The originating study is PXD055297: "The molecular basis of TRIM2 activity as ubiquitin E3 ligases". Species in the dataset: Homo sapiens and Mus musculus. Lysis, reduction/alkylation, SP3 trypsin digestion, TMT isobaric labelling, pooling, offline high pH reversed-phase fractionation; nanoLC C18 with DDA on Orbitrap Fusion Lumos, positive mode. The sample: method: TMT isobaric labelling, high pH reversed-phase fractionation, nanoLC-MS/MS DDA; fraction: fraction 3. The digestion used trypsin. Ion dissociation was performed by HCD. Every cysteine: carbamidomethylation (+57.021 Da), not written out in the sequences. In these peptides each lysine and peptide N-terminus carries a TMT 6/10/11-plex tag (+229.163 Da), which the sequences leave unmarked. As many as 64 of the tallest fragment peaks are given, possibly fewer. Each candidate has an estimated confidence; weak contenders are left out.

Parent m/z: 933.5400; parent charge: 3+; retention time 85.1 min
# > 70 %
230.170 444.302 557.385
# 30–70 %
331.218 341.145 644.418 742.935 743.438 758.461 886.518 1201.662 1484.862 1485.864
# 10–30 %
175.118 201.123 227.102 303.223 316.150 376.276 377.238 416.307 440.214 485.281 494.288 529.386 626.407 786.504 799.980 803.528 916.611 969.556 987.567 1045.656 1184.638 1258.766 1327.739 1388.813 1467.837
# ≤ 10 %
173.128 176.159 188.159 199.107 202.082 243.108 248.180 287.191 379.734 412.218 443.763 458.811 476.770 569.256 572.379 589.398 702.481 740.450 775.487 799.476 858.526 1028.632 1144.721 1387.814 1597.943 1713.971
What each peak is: b3 557.385, whole tag 230.170, b2 444.302, y11+i 1485.864, y11 1484.862, b9 1201.662, b1 331.218, b4 644.418, y11(2+)+i 743.438, y11(2+) 742.935, b5 758.461, b6 886.518, internal PEN 341.145, b7 987.567, y6 916.611, y7 1045.656, internal PE 227.102, a2 416.307, y5 803.528, a1 303.223, internal LS 201.123, y1 175.118, a3 529.386, b4-18 626.407, y9 1258.766, internal TVD 316.150, y11-17 1467.837, internal PENV 440.214, b7-18 969.556, y12(2+)+i 799.980, y5-17 786.504, y10+i 1388.813, b9-17 1184.638, internal PENVE 569.256, internal NQ 243.108, internal PE-28 199.107, y6(2+) 458.811, b5-18 740.450, internal SN 202.082, y7-17 1028.632, internal LS-28 173.128, y8 1144.721, y12(2+) 799.476, y10 1387.814, a6 858.526, y12 1597.943, y3 589.398, y4 702.481
ID: TILSNQTVDIPENVEITLKGR [99%]
Modifications: only the fixed ones | Chemical formula: C117[13C]8H214N30[15N]2O39 | Calculated mass: 2797.5955 Da | Precursor error: +1.0 ppm | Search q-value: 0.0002 | Residues whose order the peaks leave open: V8-D9, K19-G20